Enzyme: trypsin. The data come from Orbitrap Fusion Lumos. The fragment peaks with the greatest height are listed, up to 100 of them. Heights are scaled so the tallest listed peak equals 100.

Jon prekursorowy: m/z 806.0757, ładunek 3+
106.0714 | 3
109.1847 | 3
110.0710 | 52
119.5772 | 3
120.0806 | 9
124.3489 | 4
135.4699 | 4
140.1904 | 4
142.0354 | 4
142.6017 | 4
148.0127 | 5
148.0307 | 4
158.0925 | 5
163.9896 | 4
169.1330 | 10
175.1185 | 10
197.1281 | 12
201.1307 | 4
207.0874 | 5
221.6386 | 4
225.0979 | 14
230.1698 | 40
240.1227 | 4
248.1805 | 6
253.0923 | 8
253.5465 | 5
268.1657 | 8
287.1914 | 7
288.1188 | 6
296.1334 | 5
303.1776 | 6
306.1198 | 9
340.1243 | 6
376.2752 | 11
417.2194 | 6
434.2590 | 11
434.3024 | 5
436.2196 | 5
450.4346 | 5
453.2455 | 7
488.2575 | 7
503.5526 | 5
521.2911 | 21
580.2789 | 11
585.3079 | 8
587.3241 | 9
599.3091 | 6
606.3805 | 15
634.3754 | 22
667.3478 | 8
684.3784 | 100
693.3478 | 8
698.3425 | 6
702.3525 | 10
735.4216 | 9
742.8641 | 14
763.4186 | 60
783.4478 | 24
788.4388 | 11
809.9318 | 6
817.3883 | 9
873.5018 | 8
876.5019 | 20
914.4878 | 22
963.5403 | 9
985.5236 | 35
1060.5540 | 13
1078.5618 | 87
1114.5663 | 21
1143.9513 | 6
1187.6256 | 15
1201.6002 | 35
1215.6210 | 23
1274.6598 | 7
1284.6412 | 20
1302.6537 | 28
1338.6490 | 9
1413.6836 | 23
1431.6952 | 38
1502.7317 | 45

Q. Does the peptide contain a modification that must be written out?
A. Yes, the peptide has a TMT 6/10/11-plex tag on the N-terminus.

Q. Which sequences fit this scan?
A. [TMT6plex]-GFSLELSDHSEAMVPVAGQGR
Certainty: almost certain

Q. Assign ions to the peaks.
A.
175.1185: y1
417.2194: y4
488.2575: y5
587.3241: y6
684.3784: y7
783.4478: y8
914.4878: y9
985.5236: y10
1114.5663: y11
1201.6002: y12
1338.6490: y13
287.1914: b1
434.2590: b2
521.2911: b3
634.3754: b4
763.4186: b5
876.5019: b6
963.5403: b7
1078.5618: b8
1215.6210: b9
1302.6537: b10
1431.6952: b11
1502.7317: b12
817.3883: b13++
158.0925: y1-NH3
667.3478: y7-NH3
1060.5540: b8-H2O
599.3091: b9-H2O++
1284.6412: b10-H2O
1413.6836: b11-H2O
742.8641: b12-H2O++
606.3805: a4
735.4216: a5
1187.6256: a9
1274.6598: a10
169.1330: VP-CO internal
197.1281: VP internal
207.0874: HS-H2O internal
225.0979: HS internal
253.0923: DH internal
268.1657: PVA internal
288.1188: SEA internal
340.1243: SDH internal
453.2455: PVAGQ internal
110.0710: immonium H
120.0806: immonium F
230.1698: intact tag

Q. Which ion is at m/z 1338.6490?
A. m/z 1338.6490: y13, the last 13 residues (HSEAMVPVAGQGR), charge 1+.

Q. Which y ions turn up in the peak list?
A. y1, y4, y5, y6, y7, y8, y9, y10, y11, y12 and y13.

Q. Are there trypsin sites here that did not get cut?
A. Missed sites: 0.